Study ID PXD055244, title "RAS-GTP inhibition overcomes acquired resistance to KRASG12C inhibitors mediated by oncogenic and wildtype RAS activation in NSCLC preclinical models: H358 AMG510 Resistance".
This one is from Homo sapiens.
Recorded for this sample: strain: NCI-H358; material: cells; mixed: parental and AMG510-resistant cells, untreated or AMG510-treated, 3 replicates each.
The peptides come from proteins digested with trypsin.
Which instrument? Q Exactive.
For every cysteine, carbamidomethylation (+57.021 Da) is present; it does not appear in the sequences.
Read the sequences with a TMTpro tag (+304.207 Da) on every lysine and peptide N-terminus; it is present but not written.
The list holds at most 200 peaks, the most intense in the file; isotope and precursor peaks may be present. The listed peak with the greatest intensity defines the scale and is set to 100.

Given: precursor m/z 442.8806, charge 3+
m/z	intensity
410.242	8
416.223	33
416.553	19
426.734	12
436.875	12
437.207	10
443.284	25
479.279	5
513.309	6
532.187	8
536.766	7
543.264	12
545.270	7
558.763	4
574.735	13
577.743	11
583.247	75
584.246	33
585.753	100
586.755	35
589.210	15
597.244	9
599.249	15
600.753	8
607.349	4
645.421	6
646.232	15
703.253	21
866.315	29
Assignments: 532.187 y4, 589.210 y5 +G, 646.232 y6 +G, 703.253 y7 +G, 866.315 y8 +Y, 426.734 b6++, 607.349 b2-NH3, 436.875 precursor-H2O+++, 437.207 precursor-H2O+++ isotope
First choice: RYGGGGY[+79.9663]GR (0.99)
PTMs: phosphorylation on Y7 | Formula: C48[13C]7H85N16[15N]2O18P | Calculated mass: 1325.6202 Da | Explained intensity: 23% | Bonds covered: 6 of 8 | Organism: Homo sapiens | Neutral mass: 1325.620 Da